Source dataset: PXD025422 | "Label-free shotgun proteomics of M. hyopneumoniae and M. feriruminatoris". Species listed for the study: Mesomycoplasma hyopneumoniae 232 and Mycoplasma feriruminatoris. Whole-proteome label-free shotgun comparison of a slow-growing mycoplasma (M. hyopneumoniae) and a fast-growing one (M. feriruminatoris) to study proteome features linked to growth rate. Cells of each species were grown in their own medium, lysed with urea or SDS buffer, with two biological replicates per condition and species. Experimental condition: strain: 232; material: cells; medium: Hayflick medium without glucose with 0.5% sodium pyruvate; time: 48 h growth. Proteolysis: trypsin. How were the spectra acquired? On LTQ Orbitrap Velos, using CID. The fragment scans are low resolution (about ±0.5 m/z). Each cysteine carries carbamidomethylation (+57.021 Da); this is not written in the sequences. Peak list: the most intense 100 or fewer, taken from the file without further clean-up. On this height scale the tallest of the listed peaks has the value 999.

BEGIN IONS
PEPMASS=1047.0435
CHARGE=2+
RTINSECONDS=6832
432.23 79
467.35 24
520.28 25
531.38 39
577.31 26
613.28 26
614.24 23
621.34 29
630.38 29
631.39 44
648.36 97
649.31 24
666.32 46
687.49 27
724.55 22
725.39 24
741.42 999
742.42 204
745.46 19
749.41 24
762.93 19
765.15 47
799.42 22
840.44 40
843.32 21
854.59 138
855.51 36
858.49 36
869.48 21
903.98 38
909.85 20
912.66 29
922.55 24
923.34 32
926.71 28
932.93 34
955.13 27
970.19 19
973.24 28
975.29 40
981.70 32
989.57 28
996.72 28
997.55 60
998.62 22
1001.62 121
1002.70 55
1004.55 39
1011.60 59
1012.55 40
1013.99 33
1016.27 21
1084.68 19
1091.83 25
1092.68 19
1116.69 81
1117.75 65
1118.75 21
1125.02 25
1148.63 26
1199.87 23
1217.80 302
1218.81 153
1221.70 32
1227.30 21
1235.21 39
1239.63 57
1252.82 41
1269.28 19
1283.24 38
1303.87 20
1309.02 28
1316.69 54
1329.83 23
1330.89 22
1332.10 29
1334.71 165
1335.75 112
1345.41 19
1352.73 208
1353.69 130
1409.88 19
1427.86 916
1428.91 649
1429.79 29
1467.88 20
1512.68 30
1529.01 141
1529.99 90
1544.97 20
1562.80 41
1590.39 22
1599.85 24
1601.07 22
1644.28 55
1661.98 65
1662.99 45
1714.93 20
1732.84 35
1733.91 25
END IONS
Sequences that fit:
1) YSQDATPITDFIPIVAWR - 0.99
Mods: none
Share of listed intensity explained: 73%
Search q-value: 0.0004
Protein: Single-stranded DNA-binding protein (mhp306, Q600Z7)
Residues: 37-54
Taxon: Mesomycoplasma hyopneumoniae
Peak assignments: [(432.23, "y3+"), (531.38, "y4+"), (648.36, "b6-H2O+"), (666.32, "b6+"), (724.55, "y6-NH3+"), (741.42, "y6+"), (742.42, "y6+ iso1"), (745.46, "b7-H2O+"), (854.59, "y7+"), (855.51, "y7+ iso1"), (858.49, "b8-H2O+"), (1001.62, "y8+"), (1002.70, "y8+ iso1"), (1116.69, "y9+"), (1117.75, "y9+ iso1"), (1217.80, "y10+"), (1218.81, "y10+ iso1"), (1221.70, "b11-H2O+"), (1239.63, "b11+"), (1334.71, "b12-H2O+"), (1335.75, "b12-H2O+ iso1"), (1352.73, "b12+"), (1353.69, "b12+ iso1"), (1409.88, "y12-H2O+"), (1427.86, "y12+"), (1428.91, "y12+ iso1"), (1529.01, "y13+"), (1529.99, "y13+ iso1"), (1562.80, "b14+"), (1599.85, "y14+"), (1661.98, "b15+"), (1662.99, "b15+ iso1")]